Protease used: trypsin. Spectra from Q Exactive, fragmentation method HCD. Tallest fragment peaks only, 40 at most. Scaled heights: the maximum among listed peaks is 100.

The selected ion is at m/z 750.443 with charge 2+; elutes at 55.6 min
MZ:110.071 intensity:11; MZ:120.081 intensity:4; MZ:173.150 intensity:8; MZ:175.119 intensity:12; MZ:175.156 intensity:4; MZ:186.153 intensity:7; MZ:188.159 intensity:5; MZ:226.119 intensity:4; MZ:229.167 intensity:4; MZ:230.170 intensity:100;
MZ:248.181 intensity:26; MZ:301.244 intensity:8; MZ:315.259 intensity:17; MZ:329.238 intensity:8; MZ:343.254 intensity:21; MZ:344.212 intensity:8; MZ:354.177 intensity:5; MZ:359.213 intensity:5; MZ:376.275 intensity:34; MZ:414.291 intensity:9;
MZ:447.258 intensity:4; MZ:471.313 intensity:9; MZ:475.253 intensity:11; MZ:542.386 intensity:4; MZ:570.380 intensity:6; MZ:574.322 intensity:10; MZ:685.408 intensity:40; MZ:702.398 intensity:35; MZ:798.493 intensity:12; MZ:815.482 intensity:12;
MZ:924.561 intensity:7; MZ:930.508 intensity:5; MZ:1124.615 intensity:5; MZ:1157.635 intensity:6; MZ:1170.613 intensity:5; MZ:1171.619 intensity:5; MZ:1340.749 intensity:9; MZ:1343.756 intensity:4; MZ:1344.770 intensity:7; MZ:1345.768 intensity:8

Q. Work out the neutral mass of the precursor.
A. 1498.871 Da = 2 × (m/z − 1.00728).

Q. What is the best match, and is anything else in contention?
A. (+229.16)-IAGVDIPNDK(+229.16) (confidence 99%)

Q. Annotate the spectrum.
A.
230.170 → cleaved tag
315.259 → a1
343.254 → b1
376.275 → y1
414.291 → b2
471.313 → b3
542.386 → a4
570.380 → b4
685.408 → b5
702.398 → y4
798.493 → b6
815.482 → y5
930.508 → y6
1124.615 → b9
1157.635 → y9

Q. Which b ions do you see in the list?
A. b1, b2, b3, b4, b5, b6 and b9.